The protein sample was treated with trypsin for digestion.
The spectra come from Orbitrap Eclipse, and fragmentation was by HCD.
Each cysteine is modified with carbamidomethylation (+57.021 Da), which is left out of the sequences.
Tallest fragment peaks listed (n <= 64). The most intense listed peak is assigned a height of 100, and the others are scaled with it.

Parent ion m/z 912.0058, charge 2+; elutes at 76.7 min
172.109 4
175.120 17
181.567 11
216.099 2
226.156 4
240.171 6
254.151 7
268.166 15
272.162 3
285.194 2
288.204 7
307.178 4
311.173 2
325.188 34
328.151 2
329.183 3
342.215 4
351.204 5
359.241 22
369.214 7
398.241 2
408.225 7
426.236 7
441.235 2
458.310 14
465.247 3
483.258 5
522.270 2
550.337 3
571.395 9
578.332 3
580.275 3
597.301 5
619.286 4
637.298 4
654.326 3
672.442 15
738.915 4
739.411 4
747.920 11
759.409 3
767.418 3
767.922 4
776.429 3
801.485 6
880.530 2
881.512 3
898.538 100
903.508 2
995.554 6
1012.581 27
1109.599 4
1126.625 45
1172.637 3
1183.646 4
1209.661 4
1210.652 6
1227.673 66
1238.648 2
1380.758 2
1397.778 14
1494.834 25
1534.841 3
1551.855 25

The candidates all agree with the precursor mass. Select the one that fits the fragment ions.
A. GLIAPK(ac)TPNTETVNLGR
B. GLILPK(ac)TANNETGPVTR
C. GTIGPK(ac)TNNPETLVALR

C
Match counts for b and y ions: 1 for A, 2 for B and 19 for C.

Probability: 99%
Annotated peaks: 175.12 (y(1)), 288.20 (y(2)), 359.24 (y(3)), 458.31 (y(4)), 571.40 (y(5)), 672.44 (y(6)), 801.49 (y(7)), 898.54 (y(8)), 1012.58 (y(9)), 1126.63 (y(10)), 1227.67 (y(11)), 1397.78 (y(12)), 1494.83 (y(13)), 747.92 (y(13)++), 1551.86 (y(14)), 776.43 (y(14)++), 272.16 (b(3)), 329.18 (b(4)), 426.24 (b(5)), 342.22 (y(3)-NH3), 880.53 (y(8)-H2O), 881.51 (y(8)-NH3), 995.55 (y(9)-NH3), 1109.60 (y(10)-NH3), 1209.66 (y(11)-H2O), 1210.65 (y(11)-NH3), 1380.76 (y(12)-NH3), 738.92 (y(13)-H2O++), 739.41 (y(13)-NH3++), 1534.84 (y(14)-NH3), 767.42 (y(14)-H2O++), 767.92 (y(14)-NH3++), 254.15 (b(3)-H2O), 311.17 (b(4)-H2O), 408.23 (b(5)-H2O), 578.33 (b(6)-H2O), 759.41 (b(15)-H2O++), 398.24 (a(5)), 216.10 (TN internal), 240.17 (PK(ac)-CO internal), 268.17 (PK(ac) internal), 325.19 (GPK(ac) internal), 328.15 (PET internal), 351.20 (PK(ac)T-H2O internal), 369.21 (PK(ac)T internal), 441.24 (PETL internal), 483.26 (PK(ac)TN internal), 597.30 (PK(ac)TNN internal)